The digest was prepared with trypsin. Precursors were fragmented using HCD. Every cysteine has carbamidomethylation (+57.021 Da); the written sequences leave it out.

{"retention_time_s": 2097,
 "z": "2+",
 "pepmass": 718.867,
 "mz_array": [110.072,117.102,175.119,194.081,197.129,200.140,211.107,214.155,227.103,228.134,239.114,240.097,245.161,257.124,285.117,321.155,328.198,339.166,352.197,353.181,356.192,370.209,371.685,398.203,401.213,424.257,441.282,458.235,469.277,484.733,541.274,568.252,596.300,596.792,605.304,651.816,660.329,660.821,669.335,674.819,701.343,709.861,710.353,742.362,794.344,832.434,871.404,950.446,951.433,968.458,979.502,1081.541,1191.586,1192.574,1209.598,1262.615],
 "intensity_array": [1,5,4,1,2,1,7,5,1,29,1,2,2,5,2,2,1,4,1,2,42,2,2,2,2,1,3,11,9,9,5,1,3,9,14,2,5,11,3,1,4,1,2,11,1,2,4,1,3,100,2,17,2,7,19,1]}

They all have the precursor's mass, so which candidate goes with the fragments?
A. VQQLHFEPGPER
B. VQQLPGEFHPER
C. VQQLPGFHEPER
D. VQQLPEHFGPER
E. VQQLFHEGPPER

Final answer: D, VQQLPEHFGPER.

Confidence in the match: very high, 99%
Peak identities: y1+ 175.119, y3+ 401.213, y4+ 458.235, y5+ 605.304, y6+ 742.362, y6++ 371.685, y7+ 871.404, y8+ 968.458, y8++ 484.733, y9+ 1081.541, y9++ 541.274, y10+ 1209.598, y11++ 669.335, b2+ 228.134, b3+ 356.192, b4+ 469.277, b7+ 832.434, b8+ 979.502, b11+ 1262.615, y8-H2O+ 950.446, y8-NH3+ 951.433, y10-H2O+ 1191.586, y10-NH3+ 1192.574, y10-H2O++ 596.300, y10-NH3++ 596.792, y11-H2O++ 660.329, y11-NH3++ 660.821, b2-NH3+ 211.107, b3-NH3+ 339.166, a2+ 200.140, a3+ 328.198, a4+ 441.282, p-H2O++ 709.861, p-NH3++ 710.353, internal-PE 227.103, internal-QQ 257.124, internal-QQL 370.209, internal-PEHFG 568.252, imm(H) 110.072